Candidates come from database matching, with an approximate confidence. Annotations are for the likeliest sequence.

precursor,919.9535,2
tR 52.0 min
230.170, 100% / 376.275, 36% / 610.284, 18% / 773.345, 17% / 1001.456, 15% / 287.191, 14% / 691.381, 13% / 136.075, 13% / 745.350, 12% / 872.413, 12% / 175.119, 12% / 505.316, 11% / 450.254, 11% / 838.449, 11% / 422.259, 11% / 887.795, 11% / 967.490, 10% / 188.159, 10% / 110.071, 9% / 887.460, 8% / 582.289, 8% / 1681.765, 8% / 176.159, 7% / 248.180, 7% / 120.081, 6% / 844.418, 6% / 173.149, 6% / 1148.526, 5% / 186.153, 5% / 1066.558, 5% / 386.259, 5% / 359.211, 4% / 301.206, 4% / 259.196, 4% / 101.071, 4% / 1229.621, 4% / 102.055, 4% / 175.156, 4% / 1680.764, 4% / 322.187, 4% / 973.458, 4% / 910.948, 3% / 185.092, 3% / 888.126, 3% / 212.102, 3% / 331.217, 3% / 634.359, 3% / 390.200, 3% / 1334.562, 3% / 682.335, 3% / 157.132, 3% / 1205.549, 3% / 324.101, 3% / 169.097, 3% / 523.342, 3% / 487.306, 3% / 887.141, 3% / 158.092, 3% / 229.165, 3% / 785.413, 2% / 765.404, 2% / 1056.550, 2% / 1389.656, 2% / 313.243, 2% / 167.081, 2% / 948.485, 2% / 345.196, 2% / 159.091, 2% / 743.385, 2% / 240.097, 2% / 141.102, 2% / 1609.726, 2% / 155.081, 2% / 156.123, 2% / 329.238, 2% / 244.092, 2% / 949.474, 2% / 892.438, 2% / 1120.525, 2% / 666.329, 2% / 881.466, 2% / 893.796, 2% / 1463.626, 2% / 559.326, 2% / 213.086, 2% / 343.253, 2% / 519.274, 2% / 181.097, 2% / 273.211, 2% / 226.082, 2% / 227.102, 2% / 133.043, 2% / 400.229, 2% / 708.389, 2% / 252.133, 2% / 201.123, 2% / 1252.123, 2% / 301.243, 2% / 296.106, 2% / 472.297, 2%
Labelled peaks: 376.275: y1 +K[+229.1629], 505.316: y2 +E, 634.359: y3 +E, 691.381: y4 +G, 838.449: y5 +F, 967.490: y6 +E, 1066.558: y7 +V, 1229.621: y8 +Y, 1389.656: y9 +C[+57.0215], 287.191: b1 +[+229.1629]-G, 450.254: b2 +Y, 610.284: b3 +C[+57.0215], 773.345: b4 +Y, 872.413: b5 +V, 1001.456: b6 +E, 1148.526: b7 +F, 1205.549: b8 +G, 1463.626: b10 +EE, 487.306: y2-H2O, 949.474: y6-H2O, 259.196: a1, 422.259: a2, 582.289: a3, 745.350: a4, 844.418: a5, 973.458: a6, 1120.525: a7, 910.948: parent-H2O++, 296.106: YC[+57.0215]-CO internal, 324.101: YC[+57.0215] internal, 102.055: immonium E, 120.081: immonium F, 133.043: immonium C(cam), 136.075: immonium Y, 230.170: tag ion
Leading candidate: [+229.1629]-GYC[+57.0215]YVEFGEEK[+229.1629] (0.99)
PTMs: a TMT 6/10/11-plex tag on the N-terminus, carbamidomethylation on C3 and a TMT 6/10/11-plex tag on K11
Theoretical neutral mass: 1837.8962 Da
Mass error: -2.1 ppm
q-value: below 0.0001
From protein: Spliceosome associated factor 3, U4/U6 recycling protein (Sart3, Q9JLI8)
Measured neutral mass: 1837.892 Da
Order not shown by the fragments: none

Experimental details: Source species: Mus musculus. Experimental condition: material: CD4+ T cell blasts; extract: streptavidin affinity purification; mixed: p110δ-AviTag vs control pull-down, unstimulated vs TCR-stimulated. The digestion used trypsin. The mass spectrometer used was Q Exactive Plus, with HCD as the fragmentation method.